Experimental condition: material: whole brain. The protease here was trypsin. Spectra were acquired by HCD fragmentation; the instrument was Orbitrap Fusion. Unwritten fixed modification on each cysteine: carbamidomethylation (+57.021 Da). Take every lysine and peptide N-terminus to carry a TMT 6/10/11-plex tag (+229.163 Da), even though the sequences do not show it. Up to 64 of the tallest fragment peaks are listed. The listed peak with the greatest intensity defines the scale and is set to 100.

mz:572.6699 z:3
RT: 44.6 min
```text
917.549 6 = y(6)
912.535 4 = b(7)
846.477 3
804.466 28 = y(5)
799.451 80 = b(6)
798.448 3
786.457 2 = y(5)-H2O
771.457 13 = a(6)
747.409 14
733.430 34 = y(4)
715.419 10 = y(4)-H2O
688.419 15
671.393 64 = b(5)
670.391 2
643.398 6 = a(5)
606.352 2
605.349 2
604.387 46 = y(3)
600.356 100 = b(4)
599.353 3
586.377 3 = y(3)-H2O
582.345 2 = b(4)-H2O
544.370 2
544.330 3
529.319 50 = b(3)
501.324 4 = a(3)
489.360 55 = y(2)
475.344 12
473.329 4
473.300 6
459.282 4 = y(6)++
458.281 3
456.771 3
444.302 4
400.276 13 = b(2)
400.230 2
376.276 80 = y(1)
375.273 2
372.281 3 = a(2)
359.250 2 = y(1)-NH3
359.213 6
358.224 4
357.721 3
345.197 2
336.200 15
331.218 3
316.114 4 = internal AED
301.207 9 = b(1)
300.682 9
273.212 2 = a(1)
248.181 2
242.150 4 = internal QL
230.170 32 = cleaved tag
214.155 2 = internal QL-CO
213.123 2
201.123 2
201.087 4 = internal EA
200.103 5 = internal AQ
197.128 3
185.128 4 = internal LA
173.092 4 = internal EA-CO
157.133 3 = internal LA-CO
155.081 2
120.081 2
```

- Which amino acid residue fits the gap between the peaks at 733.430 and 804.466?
  The spacing comes out at 71.036. That corresponds to alanine (A), residue mass 71.037.

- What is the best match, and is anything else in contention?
  1. AVEAAQLAEDLK [high, 99%]

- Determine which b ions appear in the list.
  b1, b2, b3, b4, b5, b6 and b7.

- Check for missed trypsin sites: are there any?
  Zero.

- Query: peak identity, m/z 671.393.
  m/z 671.393 corresponds to b(5), i.e. the first 5 residues (AVEAA), charge 1+.

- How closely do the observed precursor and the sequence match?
  Using the theoretical m/z of 572.6696, one obtains an error of +0.5 ppm.